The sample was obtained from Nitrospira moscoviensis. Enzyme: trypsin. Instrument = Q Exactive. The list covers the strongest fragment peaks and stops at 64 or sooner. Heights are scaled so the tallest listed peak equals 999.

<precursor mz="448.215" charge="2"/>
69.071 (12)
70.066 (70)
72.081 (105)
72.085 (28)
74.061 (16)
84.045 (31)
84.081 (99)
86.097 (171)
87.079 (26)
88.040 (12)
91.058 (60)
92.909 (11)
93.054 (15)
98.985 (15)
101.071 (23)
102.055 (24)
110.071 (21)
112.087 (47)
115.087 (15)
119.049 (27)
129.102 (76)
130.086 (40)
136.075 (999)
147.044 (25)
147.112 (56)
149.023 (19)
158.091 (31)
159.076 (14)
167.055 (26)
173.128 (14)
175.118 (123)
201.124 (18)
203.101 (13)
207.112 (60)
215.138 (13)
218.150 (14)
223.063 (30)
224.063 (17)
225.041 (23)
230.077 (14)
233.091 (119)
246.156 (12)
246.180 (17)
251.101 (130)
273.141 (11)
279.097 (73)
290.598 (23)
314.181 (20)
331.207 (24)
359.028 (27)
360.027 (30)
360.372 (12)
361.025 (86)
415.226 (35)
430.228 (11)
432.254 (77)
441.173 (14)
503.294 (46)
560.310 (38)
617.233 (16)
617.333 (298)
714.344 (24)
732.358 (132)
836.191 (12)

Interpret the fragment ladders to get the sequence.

The 2+ precursor ion, m/z 448.215, has neutral mass 894.415 Da.

In the y series, reading runs from the C-terminus and begins at water plus a proton (19.018):
y1 175.118: +156.100 = R
y? 331.207: +156.089 = a gap, perhaps R, or G + V
y? 432.254: +101.047 = T
y? 503.294: +71.040 = A
y? 560.310: +57.016 = G
y? 617.333: +57.023 = G
y? 732.358: +115.025 = D
Remainder from the last y ion to MH+: 163.06 = Y

Putting the steps together: YDGGAT{156.089}R. This is not a full sequence.

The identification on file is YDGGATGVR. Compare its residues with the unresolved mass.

GV weighs 156.090, for the gap of 156.089.
Whole peptide: calculated 894.420 Da, measured 894.415.

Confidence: 99%
Ions assigned: 136.075 = Y immonium, 617.333 = y7+, 732.358 = y8+, 251.101 = a2+, 175.118 = y1+, 72.081 = V immonium, 432.254 = y4+, 279.097 = b2+, 112.087 = R-NH3 immonium, 503.294 = y5+, 560.310 = y6+, 415.226 = y4-NH3+, 158.091 = y1-NH3+, 714.344 = y8-H2O+, 331.207 = y3+, 314.181 = y3-NH3+, 74.061 = T immonium, 230.077 = internal DGG, 159.076 = internal TG, 88.040 = D immonium